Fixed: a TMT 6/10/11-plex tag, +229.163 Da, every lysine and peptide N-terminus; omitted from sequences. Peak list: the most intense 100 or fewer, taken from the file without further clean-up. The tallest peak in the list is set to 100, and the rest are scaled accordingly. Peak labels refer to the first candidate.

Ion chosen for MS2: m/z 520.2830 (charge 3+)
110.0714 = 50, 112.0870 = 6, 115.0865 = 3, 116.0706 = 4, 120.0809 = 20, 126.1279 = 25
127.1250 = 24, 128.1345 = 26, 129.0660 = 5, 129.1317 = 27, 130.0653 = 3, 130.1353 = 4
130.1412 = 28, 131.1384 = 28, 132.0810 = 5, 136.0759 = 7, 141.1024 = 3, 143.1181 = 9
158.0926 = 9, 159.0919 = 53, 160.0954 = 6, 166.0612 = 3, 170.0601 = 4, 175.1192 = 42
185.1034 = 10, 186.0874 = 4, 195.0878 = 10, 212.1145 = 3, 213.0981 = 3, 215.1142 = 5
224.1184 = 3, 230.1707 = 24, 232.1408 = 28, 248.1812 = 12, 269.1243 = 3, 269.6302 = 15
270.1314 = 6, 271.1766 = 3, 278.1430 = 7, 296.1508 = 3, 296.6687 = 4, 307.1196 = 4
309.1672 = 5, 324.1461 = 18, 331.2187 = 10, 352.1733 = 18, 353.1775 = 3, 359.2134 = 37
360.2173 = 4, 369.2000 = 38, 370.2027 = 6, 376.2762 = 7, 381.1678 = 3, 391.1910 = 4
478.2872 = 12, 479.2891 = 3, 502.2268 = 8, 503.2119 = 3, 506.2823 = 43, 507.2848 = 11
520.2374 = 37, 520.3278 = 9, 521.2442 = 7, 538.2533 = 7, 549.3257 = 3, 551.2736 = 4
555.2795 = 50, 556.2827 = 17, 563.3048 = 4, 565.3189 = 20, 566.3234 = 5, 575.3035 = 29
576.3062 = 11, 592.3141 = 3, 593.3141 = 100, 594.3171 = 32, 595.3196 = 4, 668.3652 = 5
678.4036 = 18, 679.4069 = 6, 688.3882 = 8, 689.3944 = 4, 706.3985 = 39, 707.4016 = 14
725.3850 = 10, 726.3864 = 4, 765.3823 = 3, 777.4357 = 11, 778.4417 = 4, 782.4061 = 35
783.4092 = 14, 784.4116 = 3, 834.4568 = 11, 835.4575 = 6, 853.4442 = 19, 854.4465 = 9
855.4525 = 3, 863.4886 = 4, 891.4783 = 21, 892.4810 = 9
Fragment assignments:
175.1192 y1
232.1408 y2
369.2000 y3
185.1034 y3(2+)
555.2795 y4
278.1430 y4(2+)
668.3652 y5
725.3850 y6
782.4061 y7
853.4442 y8
359.2134 b1
506.2823 b2
593.3141 b3
706.3985 b4
777.4357 b5
834.4568 b6
891.4783 b7
158.0926 y1-NH3
215.1142 y2-NH3
352.1733 y3-NH3
538.2533 y4-NH3
269.6302 y4-NH3(2+)
765.3823 y7-NH3
575.3035 b3-H2O
688.3882 b4-H2O
331.2187 a1
478.2872 a2
565.3189 a3
678.4036 a4
863.4886 a7
129.0660 int AG
186.0874 int AGG
195.0878 int HG
296.1508 int WH-CO
324.1461 int WH
381.1678 int WHG
110.0714 imm H
112.0870 imm R-NH3
120.0809 imm F
159.0919 imm W
230.1707 whole tag
126.1279 reporter
127.1250 reporter
128.1345 reporter
129.1317 reporter
130.1353 reporter
130.1412 reporter
131.1384 reporter
160.0954 imm W iso1
270.1314 y4-NH3(2+) iso1
353.1775 y3-NH3 iso1
360.2173 b1 iso1
370.2027 y3 iso1
479.2891 a2 iso1
507.2848 b2 iso1
556.2827 y4 iso1
566.3234 a3 iso1
576.3062 b3-H2O iso1
594.3171 b3 iso1
595.3196 b3 iso2
679.4069 a4 iso1
689.3944 b4-H2O iso1
707.4016 b4 iso1
726.3864 y6 iso1
778.4417 b5 iso1
783.4092 y7 iso1
784.4116 y7 iso2
835.4575 b6 iso1
854.4465 y8 iso1
855.4525 y8 iso2
892.4810 b7 iso1
Candidate sequences:
* EFSLAGGIWHGR [near certain]
Modifications: only the fixed ones
Elemental formula: C69[13C]4H108N19[15N]O18
Calculated monoisotopic mass: 1557.8255 Da
Error: +1.1 ppm
From protein: Ataxin-2-like protein (ATXN2L, Q8WWM7)
Protein positions: 1048-1059
Organism: Homo sapiens
Precursor neutral mass: 1557.827 Da
Residues the ladder does not order: none

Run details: Origin (species): Homo sapiens. Conditions of this sample: strain: HUDEP2; material: cells; mixed conditions: wild type and HBB knockout. The digest was prepared with trypsin. Fragmentation was carried out by HCD, with LTQ Orbitrap as the instrument.